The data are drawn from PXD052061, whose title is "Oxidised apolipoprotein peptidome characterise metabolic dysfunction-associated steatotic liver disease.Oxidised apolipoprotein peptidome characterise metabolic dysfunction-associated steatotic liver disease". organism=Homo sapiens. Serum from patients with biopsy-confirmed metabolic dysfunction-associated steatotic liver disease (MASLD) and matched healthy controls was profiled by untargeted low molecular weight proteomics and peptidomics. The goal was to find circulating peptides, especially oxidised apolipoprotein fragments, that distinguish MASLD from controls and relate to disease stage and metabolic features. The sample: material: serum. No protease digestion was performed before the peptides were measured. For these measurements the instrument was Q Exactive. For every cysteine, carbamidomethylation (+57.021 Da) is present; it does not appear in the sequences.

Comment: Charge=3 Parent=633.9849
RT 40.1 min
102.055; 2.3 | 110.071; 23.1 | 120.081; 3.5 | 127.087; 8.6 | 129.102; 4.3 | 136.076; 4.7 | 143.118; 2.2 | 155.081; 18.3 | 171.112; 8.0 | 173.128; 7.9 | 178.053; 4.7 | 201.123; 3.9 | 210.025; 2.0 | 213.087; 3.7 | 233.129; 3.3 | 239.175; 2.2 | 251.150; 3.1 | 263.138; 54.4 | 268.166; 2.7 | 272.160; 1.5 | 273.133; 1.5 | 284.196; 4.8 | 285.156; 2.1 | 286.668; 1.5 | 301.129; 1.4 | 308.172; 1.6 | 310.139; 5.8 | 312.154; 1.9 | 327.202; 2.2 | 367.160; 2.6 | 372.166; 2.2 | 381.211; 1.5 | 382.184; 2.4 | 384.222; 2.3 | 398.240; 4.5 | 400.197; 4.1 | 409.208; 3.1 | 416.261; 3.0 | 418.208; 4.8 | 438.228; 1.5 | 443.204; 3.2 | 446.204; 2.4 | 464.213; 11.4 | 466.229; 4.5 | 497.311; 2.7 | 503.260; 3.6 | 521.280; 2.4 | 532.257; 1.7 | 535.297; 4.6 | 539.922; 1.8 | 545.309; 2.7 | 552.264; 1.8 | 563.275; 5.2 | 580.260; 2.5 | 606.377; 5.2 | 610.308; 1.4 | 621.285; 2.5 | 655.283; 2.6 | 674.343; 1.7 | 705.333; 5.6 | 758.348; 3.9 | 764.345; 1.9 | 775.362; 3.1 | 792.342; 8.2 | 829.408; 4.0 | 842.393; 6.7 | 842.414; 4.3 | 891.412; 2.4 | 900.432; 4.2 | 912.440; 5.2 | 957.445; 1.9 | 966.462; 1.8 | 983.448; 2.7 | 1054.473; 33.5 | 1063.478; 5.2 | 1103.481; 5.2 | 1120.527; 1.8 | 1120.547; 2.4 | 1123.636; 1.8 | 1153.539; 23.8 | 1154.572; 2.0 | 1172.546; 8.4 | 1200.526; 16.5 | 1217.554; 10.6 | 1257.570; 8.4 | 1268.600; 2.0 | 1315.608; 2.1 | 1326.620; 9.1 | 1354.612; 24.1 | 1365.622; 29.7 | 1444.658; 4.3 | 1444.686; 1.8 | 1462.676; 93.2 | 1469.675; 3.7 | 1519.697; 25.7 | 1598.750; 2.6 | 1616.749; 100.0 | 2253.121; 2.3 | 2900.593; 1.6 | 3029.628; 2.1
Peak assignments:
y2 263.138
y3 400.197
y6 705.333
y7 842.393
y9 1054.473
y10 1153.539
y12 1365.622
y13 1462.676
y14 1519.697
y15 1616.749
b2 171.112
b3 284.196
y3-H2O 382.184
y13-H2O 1444.658
a2 143.118
int(PG-CO) 127.087
int(PG) 155.081
int(PD) 213.087
int(GLP) 268.166
int(YH-CO) 273.133
int(YH) 301.129
int(PPD) 310.139
int(PDV) 312.154
int(GPPD) 367.160
int(AYH) 372.166
int(PPDV) 409.208
int(HAAY) 443.204
int(PGPPD) 464.213
int(PPDVPD) 621.285
int(PDHAAY) 655.283
imm(H) 110.071
imm(F) 120.081
imm(Y) 136.076
Match: LGLPGPPDVPDHAAYHPF
Confidence in the match: 99%
Modifications: none
Share of listed intensity explained: 66%
Backbone bonds with an ion: 11 of 17
From protein: Inter-alpha-trypsin inhibitor heavy chain H4 (ITIH4, Q14624)
Residues: 670-687